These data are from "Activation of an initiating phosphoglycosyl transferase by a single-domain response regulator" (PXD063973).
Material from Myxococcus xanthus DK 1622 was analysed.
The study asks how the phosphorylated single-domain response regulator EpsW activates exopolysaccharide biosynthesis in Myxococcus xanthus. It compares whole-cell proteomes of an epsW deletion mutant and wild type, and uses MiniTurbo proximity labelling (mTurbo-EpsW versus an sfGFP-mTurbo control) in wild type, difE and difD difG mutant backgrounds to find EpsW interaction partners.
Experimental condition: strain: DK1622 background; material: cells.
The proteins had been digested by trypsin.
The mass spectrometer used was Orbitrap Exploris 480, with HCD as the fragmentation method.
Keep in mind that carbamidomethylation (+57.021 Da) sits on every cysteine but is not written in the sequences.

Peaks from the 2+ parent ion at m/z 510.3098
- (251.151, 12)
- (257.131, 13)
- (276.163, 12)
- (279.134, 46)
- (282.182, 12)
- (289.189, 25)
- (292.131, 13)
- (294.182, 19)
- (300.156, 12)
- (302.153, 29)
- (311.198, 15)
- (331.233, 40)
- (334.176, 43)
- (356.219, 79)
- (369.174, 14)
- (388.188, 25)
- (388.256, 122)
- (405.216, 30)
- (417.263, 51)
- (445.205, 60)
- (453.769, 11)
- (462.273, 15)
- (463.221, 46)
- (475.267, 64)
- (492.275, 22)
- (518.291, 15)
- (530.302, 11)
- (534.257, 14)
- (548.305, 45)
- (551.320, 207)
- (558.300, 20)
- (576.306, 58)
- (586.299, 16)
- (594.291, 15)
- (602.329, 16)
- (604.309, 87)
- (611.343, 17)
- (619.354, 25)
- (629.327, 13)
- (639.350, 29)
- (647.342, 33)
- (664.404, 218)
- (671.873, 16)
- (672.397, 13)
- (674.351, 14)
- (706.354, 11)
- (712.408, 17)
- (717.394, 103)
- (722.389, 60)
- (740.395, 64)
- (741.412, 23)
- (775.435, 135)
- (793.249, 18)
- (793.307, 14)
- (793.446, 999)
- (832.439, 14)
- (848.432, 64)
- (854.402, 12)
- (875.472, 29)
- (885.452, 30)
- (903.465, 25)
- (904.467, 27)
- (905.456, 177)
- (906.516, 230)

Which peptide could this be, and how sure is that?
LIELYGLAK
Estimated probability: 99%

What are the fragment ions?
y7 (793.446), y6 (664.404), y5 (551.320), y7-H2O (775.435), y4 (388.256), b3 (356.219), ELYG internal (463.221), LYG internal (334.176), y3 (331.233), YGLA internal (405.216), y5^2+ (276.163), y8^2+ (453.769)
Likely also present: LGMLEWAAK, charge 2, m/z 509.77; its peaks: y3 (289.189), b3 (302.153), y4 (475.267), y5 (604.309), y6 (717.394), y7 (848.432), y8 (905.456)